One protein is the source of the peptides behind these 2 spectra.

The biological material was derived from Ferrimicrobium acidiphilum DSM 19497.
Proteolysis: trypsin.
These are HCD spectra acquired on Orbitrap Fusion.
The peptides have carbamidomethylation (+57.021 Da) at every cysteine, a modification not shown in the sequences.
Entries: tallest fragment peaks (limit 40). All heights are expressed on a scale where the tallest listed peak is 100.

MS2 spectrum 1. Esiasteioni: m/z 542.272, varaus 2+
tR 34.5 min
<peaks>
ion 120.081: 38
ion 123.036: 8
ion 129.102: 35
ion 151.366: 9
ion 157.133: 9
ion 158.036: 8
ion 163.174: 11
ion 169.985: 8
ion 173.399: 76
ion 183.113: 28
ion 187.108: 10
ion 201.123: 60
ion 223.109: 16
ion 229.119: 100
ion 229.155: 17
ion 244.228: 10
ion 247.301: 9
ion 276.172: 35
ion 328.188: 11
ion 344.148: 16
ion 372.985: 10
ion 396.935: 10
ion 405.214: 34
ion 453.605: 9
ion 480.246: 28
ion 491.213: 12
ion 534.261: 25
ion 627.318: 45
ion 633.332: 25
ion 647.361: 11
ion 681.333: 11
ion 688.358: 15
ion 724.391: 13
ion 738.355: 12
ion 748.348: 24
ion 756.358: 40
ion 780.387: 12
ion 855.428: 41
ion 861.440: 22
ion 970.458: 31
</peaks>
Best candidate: LDVEFKEFG
Match confidence: very strong
Ions assigned:
<peaks>
ion 120.081: 38 "immonium F"
ion 123.036: 8 "?"
ion 129.102: 35 "?"
ion 151.366: 9 "?"
ion 157.133: 9 "?"
ion 158.036: 8 "?"
ion 163.174: 11 "?"
ion 169.985: 8 "?"
ion 173.399: 76 "?"
ion 183.113: 28 "?"
ion 187.108: 10 "?"
ion 201.123: 60 "a2"
ion 223.109: 16 "y2"
ion 229.119: 100 "b2"
ion 229.155: 17 "?"
ion 244.228: 10 "?"
ion 247.301: 9 "?"
ion 276.172: 35 "int(FK)"
ion 328.188: 11 "b3"
ion 344.148: 16 "int(DVE)"
ion 372.985: 10 "?"
ion 396.935: 10 "?"
ion 405.214: 34 "int(EFK)"
ion 453.605: 9 "?"
ion 480.246: 28 "y4"
ion 491.213: 12 "int(DVEF)"
ion 534.261: 25 "int(EFKE)"
ion 627.318: 45 "y5"
ion 633.332: 25 "?"
ion 647.361: 11 "?"
ion 681.333: 11 "?"
ion 688.358: 15 "?"
ion 724.391: 13 "?"
ion 738.355: 12 "y6-H2O"
ion 748.348: 24 "?"
ion 756.358: 40 "y6"
ion 780.387: 12 "?"
ion 855.428: 41 "y7"
ion 861.440: 22 "b7"
ion 970.458: 31 "y8"
</peaks>

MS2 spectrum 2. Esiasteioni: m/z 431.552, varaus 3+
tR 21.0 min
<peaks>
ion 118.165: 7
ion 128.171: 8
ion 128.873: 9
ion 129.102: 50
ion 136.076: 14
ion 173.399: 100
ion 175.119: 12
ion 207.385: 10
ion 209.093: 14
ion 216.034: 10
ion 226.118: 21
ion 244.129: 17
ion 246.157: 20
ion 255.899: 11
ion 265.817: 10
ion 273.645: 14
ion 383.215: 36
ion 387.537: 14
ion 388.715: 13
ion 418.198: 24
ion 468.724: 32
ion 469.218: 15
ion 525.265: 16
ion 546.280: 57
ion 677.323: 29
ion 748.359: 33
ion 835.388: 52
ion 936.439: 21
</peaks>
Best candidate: DKLTSAMYHAR
Match confidence: very strong
Ions assigned:
<peaks>
ion 118.165: 7 "?"
ion 128.171: 8 "?"
ion 128.873: 9 "?"
ion 129.102: 50 "?"
ion 136.076: 14 "immonium Y"
ion 173.399: 100 "?"
ion 175.119: 12 "y1"
ion 207.385: 10 "?"
ion 209.093: 14 "?"
ion 216.034: 10 "?"
ion 226.118: 21 "b2-H2O"
ion 244.129: 17 "b2"
ion 246.157: 20 "y2"
ion 255.899: 11 "?"
ion 265.817: 10 "?"
ion 273.645: 14 "y4++"
ion 383.215: 36 "y3"
ion 387.537: 14 "?"
ion 388.715: 13 "?"
ion 418.198: 24 "y7++"
ion 468.724: 32 "y8++"
ion 469.218: 15 "?"
ion 525.265: 16 "y9++"
ion 546.280: 57 "y4"
ion 677.323: 29 "y5"
ion 748.359: 33 "y6"
ion 835.388: 52 "y7"
ion 936.439: 21 "y8"
</peaks>

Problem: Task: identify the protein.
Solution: Heavy metal-binding domain-containing protein (FEAC_28580, A0A0D8FQK1).

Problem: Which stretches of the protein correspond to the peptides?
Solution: DKLTSAMYHAR (78-88), LDVEFKEFG (112-120).

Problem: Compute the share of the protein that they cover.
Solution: 20 of 275 residues (7%).